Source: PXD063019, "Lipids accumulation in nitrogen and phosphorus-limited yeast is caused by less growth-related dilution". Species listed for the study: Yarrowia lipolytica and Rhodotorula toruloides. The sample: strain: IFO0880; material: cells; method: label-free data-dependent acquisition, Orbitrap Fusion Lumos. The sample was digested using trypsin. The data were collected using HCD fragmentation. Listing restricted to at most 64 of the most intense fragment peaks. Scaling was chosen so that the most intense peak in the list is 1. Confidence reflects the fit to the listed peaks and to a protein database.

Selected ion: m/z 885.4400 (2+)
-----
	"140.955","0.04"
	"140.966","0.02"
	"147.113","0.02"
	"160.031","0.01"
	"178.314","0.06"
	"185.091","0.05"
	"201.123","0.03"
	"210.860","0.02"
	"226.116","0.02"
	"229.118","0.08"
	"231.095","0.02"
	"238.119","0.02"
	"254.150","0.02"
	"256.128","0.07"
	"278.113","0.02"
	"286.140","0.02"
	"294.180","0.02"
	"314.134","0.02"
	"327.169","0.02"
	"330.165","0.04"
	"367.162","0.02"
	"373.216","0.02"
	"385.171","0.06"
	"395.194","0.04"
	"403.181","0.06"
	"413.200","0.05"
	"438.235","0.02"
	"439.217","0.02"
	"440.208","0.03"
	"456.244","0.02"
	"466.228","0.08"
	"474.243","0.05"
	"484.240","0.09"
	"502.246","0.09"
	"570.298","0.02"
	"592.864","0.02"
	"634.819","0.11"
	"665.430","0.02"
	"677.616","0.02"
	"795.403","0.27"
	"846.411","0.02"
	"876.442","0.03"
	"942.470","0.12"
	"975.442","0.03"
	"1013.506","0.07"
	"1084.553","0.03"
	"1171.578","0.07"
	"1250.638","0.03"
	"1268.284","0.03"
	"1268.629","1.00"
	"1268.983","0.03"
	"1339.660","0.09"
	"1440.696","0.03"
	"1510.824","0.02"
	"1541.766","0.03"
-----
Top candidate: VETTAPSAAFPQFEFK
Conf.: 99%
Modifications: none
Formula: C83H120N18O25
Theoretical neutral mass: 1768.8672 Da
Precursor mass error: -1.0 ppm
Explained intensity: 73%
Residues the ladder does not order: V1-E2, P11-E14
Fragment matches: 147.113 is y1+, 185.091 is int(PS), 201.123 is a2+, 226.116 is int(PQ), 229.118 is b2+, 238.119 is int(APS-H2O), 256.128 is int(APS), 294.180 is y2+, 330.165 is b3+, 403.181 is int(ETTA), 413.200 is b4-H2O+, 484.240 is b5-H2O+, 502.246 is b5+, 634.819 is y11++, 795.403 is y6+, 876.442 is precursor-H2O++, 942.470 is y7+, 1013.506 is y8+, 1084.553 is y9+, 1171.578 is y10+, 1268.629 is y11+, 1339.660 is y12+, 1541.766 is y14+